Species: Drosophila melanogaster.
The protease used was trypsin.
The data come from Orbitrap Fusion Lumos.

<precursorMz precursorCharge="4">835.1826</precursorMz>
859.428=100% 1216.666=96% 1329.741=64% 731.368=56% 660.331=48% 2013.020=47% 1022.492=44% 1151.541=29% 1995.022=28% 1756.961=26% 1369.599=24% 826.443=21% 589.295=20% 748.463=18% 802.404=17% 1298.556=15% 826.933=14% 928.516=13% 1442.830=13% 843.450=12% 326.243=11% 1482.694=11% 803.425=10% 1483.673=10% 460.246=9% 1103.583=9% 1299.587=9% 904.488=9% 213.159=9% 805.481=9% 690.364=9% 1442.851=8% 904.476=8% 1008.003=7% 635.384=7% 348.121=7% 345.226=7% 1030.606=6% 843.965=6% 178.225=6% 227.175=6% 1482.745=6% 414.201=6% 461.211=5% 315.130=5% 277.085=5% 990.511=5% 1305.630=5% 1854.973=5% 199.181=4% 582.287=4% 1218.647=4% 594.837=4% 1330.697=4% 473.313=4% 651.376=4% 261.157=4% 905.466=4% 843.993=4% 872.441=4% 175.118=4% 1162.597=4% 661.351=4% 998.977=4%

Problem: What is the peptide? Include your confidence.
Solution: ILGTHIIGPGAGELINEAVLAM[Oxidation]EYGAAAEDVAR
Match probability: 0.99

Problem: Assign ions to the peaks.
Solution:
175.118,y1 +R
345.226,y3 +VA
460.246,y4 +D
589.295,y5 +E
660.331,y6 +A
731.368,y7 +A
802.404,y8 +A
859.428,y9 +G
1022.492,y10 +Y
1151.541,y11 +E
1298.556,y12 +M[Oxidation]
1369.599,y13 +A
1482.694,y14 +L
227.175,b2 +IL
635.384,b6
748.463,b7 +I
805.481,b8 +G
1030.606,b11 +PGA
1216.666,b13 +GE
1329.741,b14 +L
1442.830,b15 +I
843.450,b17(2+) +NE
1756.961,b18 +A
928.516,b19(2+) +V
1330.697,b27-H2O(2+)
199.181,a2
213.159,int(VL)
277.085,int(M[Oxidation]E)
315.130,int(NEA)
348.121,int(AM[Oxidation]E)
414.201,int(NEAV)

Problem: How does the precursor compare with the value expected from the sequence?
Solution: The error is -0.3 ppm relative to the theoretical m/z of 835.1829.

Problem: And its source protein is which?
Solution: Dihydrolipoyl dehydrogenase (Dld, Q9VVL7), residues 445 to 477.

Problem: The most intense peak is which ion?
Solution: The annotation at m/z 859.428 is y9, which stands for the last 9 residues (GAAAEDVAR), charge 1+.

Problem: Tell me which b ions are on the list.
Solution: b2, b6, b7, b8, b11, b13, b14, b15, b17, b18 and b19.